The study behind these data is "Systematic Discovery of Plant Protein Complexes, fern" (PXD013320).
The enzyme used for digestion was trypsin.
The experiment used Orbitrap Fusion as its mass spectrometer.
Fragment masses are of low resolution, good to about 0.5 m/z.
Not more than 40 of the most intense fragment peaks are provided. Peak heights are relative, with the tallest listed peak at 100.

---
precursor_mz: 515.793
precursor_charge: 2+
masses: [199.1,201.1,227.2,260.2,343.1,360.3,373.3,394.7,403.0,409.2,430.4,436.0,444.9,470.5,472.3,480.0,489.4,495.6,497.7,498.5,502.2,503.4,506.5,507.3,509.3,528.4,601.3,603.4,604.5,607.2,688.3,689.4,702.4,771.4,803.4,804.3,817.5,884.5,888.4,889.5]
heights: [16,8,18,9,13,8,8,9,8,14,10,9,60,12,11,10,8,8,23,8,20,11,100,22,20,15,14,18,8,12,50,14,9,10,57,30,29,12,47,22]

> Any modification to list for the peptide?
None.

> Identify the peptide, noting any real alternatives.
AAAESEVLLK
Certainty: very high

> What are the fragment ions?
506.5 (parent-H2O²⁺), 444.9 (y8²⁺), 688.3 (y6), 888.4 (y8), 817.5 (y7), 889.5 (y8 isotope), 689.4 (y6 isotope), 601.3 (y5), 409.2 (y7²⁺), 343.1 (b4), 884.5 (b9), 472.3 (y4), 771.4 (b8), 260.2 (y2), 373.3 (y3)

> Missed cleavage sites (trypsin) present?
It has none.

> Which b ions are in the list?
b4, b8 and b9.